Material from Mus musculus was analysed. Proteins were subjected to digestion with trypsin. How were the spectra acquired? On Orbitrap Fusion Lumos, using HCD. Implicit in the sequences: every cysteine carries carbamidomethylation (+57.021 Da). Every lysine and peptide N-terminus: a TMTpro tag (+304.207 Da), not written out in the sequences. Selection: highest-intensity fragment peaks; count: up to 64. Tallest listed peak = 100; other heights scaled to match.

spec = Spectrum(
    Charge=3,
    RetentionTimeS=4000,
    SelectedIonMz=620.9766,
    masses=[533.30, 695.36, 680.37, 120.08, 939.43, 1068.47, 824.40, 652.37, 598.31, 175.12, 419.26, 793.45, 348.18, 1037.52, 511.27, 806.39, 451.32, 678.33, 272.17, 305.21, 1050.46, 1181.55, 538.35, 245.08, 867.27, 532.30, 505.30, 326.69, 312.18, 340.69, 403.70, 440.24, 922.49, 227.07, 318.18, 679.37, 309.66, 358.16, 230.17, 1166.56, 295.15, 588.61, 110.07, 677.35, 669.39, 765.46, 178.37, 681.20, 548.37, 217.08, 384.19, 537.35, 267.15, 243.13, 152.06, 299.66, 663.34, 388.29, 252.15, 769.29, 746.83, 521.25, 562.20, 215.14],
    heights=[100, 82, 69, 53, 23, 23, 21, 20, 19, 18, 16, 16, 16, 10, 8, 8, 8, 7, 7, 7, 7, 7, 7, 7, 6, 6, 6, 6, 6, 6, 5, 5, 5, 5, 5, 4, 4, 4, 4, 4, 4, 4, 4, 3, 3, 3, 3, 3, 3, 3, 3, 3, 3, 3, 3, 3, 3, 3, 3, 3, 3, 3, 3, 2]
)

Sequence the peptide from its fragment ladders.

The precursor ion at m/z 620.9766 carries charge 3+, so its neutral mass is 1859.908 Da.

The y ions, taken from the C-terminus, build up from water plus a proton (19.018):
y1 175.12: +156.10 = R
y2 312.18: +137.06 = H
y3 440.24: +128.06 = Q
y4 511.27: +71.03 = A
y5 598.31: +87.04 = S
y6 695.36: +97.05 = P
y7 824.40: +129.04 = E
y8 939.43: +115.03 = D
y9 1068.47: +129.04 = E
y10 1181.55: +113.08 = L/I
MH+ minus the last y ion: 679.37 = an open gap

Reading from the N-terminal end, the b series starts at a proton (1.007):
b1 419.26: +418.25 = N with the terminal +304.21
b2 533.30: +114.04 = N
b3 680.37: +147.07 = F
b4 793.45: +113.08 = L/I
b5 922.49: +129.04 = E
b6 1037.52: +115.03 = D
b7 1166.56: +129.04 = E

The matching peptide is NNFLEDEPSAQHR; 1859.909 Da is its calculated mass. Telling L from I takes more than these masses.

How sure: 0.99
Explained peaks: H immonium (110.07), F immonium (120.08), y1 (175.12), internal-LE-CO (215.14), internal-ED-CO (217.08), internal-ED-H2O (227.07), internal-LE (243.13), internal-ED (245.08), y2-NH3 (295.15), y5^2 (299.66), cleaved tag (305.21), y2 (312.18), y6^2 (348.18), internal-LED (358.16), internal-PSAQ (384.19), y7-H2O^2 (403.70), b1 (419.26), y3 (440.24), a2 (505.30), y4 (511.27), internal-PSAQH (521.25), b2 (533.30), y5 (598.31), a3 (652.37), b3-NH3 (663.34), y6-H2O (677.35), y6-NH3 (678.33), b3 (680.37), y6 (695.36), a4 (765.46), b4 (793.45), y7-H2O (806.39), y7 (824.40), b5 (922.49), y8 (939.43), b6 (1037.52), y9-H2O (1050.46), y9 (1068.47), b7 (1166.56), y10 (1181.55)